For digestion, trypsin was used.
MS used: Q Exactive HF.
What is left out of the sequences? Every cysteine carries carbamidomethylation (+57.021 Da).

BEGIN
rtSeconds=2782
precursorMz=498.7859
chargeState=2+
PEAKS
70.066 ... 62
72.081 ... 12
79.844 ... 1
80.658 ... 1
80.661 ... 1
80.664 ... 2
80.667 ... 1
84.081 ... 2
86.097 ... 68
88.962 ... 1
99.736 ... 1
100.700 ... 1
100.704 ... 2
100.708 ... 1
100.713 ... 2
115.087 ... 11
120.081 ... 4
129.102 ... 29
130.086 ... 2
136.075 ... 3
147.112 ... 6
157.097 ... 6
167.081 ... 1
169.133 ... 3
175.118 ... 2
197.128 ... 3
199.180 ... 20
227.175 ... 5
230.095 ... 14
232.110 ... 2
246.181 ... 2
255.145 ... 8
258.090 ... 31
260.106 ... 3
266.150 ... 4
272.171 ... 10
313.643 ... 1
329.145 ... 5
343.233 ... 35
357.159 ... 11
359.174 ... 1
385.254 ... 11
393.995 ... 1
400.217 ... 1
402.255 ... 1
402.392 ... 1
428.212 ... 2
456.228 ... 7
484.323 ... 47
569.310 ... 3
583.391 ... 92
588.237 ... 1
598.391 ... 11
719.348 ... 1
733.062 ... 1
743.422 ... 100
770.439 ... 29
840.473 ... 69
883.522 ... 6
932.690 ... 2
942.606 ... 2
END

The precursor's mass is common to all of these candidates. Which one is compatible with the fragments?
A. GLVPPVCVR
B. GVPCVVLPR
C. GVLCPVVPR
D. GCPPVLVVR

B, i.e. GVPCVVLPR. b and y ions that find a matching peak: 1 for A, 8 for B, 4 for C and 1 for D.

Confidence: 0.99
Fragment matches: 70.07 imm. P, 72.08 imm. V, 86.10 imm. L/I, 129.10 a(2), 157.10 b(2), 169.13 internal VP-CO, 175.12 y(1), 197.13 internal VP, 230.10 internal PC-CO, 232.11 internal CV-CO, 255.15 y(2)-NH3, 258.09 internal PC, 260.11 internal CV, 272.17 y(2), 357.16 internal VPC, 359.17 internal CVV, 385.25 y(3), 456.23 internal VPCV, 484.32 y(4), 569.31 internal PCVVL, 583.39 y(5), 743.42 y(6), 840.47 y(7)
Likely also present: ILGDVGVPVK/2 at m/z 498.81, with 147.11 y(1), 227.18 b(2), 246.18 y(2), 343.23 y(3), 598.39 y(6), 770.44 y(8), 883.52 y(9)